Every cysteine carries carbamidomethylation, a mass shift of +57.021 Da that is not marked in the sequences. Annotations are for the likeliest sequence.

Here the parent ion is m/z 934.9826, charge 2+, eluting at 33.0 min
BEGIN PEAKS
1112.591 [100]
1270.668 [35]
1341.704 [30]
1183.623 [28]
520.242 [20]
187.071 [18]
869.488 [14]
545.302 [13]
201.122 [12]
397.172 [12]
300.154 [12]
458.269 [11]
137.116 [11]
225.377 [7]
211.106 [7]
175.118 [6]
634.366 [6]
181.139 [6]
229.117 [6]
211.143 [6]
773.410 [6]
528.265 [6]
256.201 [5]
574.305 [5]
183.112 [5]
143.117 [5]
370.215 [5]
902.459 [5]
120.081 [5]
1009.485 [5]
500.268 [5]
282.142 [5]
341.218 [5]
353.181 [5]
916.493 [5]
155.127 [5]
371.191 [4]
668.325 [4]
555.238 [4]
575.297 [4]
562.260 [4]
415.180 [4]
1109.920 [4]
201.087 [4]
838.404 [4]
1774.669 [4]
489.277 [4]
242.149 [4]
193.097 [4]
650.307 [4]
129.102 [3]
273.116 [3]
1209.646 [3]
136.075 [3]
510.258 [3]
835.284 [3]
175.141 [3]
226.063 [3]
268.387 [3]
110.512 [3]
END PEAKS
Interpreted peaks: [(175.12, "y1+ +R"), (458.27, "y4+ +PVS"), (545.30, "y5+ +S"), (773.41, "y7+ +EV"), (902.46, "y8+ +E"), (1112.59, "y10+ +PI"), (1183.62, "y11+ +A"), (1270.67, "y12+ +S"), (1341.70, "y13+ +A"), (229.12, "b2+ +EV"), (415.18, "b4+ +EG"), (528.27, "b5+ +L"), (211.11, "b2-H2O+"), (397.17, "b4-H2O+"), (510.26, "b5-H2O+"), (668.33, "b7-H2O+"), (201.12, "a2+"), (500.27, "a5+"), (187.07, "int. EG"), (211.14, "int. PI"), (242.15, "int. GLA"), (282.14, "int. EGL-H2O"), (300.15, "int. EGL"), (371.19, "int. EGLA")]
Putative IDs: {"EVEGLASAPIEEVSPVSR": "99%"}
Chemical formula: C80H133N21O30
Calculated monoisotopic mass: 1867.9527 Da
Error: -1.1 ppm
Bonds covered: 11 of 17
Protein's organism: Homo sapiens

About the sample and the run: Sample origin: Homo sapiens. Conditions of this sample: material: primary proximal tubular epithelial cells; method: SILAC spike-in (heavy reference), Q Exactive. Fragmentation technique: HCD.